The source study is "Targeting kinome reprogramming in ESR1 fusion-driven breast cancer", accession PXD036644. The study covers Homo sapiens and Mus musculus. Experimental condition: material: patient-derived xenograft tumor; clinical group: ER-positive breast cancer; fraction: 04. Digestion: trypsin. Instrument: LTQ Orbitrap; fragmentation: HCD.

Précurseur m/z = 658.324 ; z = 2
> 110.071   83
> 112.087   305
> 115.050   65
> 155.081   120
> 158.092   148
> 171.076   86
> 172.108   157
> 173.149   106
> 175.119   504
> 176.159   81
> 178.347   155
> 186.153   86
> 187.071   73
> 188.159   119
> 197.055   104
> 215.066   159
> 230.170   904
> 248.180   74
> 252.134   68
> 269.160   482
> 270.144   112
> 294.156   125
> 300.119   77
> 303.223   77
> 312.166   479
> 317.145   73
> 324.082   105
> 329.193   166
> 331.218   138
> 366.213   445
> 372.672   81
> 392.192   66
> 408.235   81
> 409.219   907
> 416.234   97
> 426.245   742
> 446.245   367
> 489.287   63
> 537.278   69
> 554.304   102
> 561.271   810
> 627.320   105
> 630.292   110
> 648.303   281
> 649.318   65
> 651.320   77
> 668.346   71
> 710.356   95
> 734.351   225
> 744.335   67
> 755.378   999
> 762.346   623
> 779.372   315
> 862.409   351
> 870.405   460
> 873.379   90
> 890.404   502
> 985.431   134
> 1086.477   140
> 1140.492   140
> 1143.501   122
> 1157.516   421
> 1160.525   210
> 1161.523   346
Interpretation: (+229.16)-TDDSNQPPGR
Confidence: 99%
Alternative assignments: none
Mods: a TMT 6/10/11-plex tag on the N-terminus; Elemental formula: C50[13C]4H87N16[15N]O21; Calculated monoisotopic mass: 1314.6367 Da; Measured neutral mass: 1314.633 Da; Order not fixed by the main ion series: P8-G9
Assigned peaks: [(755.378, "y7+"), (409.219, "y4-NH3+"), (230.170, "whole tag"), (561.271, "b3+"), (426.245, "y4+"), (762.346, "b5+"), (175.119, "y1+"), (890.404, "b6+"), (312.166, "y3-NH3+"), (870.405, "y8+"), (446.245, "b2+"), (862.409, "a6+"), (112.087, "imm(R-NH3)"), (648.303, "b4+"), (734.351, "a5+"), (329.193, "y3+"), (158.092, "y1-NH3+"), (331.218, "b1+"), (985.431, "y9+"), (155.081, "internal PG"), (630.292, "b4-H2O+"), (554.304, "y5+"), (873.379, "b6-NH3+"), (408.235, "y4-H2O+"), (651.320, "y6-NH3+"), (303.223, "a1+"), (668.346, "y6+"), (537.278, "y5-NH3+"), (252.134, "internal PPG"), (744.335, "b5-H2O+"), (649.318, "prec-H2O++")]